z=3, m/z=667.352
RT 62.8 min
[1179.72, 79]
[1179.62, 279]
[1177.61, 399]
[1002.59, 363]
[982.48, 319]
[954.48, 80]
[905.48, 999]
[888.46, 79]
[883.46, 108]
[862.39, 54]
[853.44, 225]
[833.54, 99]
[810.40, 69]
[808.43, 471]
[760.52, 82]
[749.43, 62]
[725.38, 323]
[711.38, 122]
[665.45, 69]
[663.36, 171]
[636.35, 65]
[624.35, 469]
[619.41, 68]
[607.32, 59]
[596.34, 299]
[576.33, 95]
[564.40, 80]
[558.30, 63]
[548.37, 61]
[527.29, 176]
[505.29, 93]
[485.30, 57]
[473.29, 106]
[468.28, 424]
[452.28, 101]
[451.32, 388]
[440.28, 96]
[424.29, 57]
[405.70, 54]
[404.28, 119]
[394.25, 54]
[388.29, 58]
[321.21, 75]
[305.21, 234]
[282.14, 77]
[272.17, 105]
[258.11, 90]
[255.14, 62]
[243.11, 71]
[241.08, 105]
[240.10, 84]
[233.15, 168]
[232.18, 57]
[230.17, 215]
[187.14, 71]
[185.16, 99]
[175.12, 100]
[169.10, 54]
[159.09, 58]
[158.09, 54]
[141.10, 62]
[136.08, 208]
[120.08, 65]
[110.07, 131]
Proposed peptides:
1. (tmtpro)-YQEQELPPSPPSAPR: 99%
Formula: C83[13C]7H139N21[15N]2O28 | Calculated mass: 1999.0335 Da | Bonds covered: 12 of 14 | Source protein: Ras-related protein R-Ras (Rras, P10833) | Species: Mus musculus | Stretches of unproven order: P11-A13
Peak identities: 136.08: imm. Y, 141.10: internal AP-CO, 158.09: y1-NH3, 169.10: internal AP, 175.12: y1, 240.10: internal QE-H2O, 255.14: y2-NH3, 258.11: internal QE, 272.17: y2, 282.14: internal PPS, 305.21: whole tag, 440.28: a1, 468.28: b1, 527.29: y5, 596.34: b2, 607.32: y6-NH3, 624.35: y6, 711.38: y7, 725.38: b3, 808.43: y8, 853.44: b4, 888.46: y9-NH3, 905.48: y9, 954.48: a5, 982.48: b5
Looks chimeric with: (tmtpro)-VSDGM(ox)QASAPATLK(tmtpro) [z=3] - 451.32: y1, 564.40: y2, 663.36: b4, 665.45: y3, 810.40: b5, 833.54: y5

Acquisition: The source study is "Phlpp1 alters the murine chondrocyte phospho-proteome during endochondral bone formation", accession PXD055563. The material is from Mus musculus. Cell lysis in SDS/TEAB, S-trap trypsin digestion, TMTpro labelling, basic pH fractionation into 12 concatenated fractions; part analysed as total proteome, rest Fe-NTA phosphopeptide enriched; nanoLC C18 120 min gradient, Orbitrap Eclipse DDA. The peptides come from proteins digested with trypsin.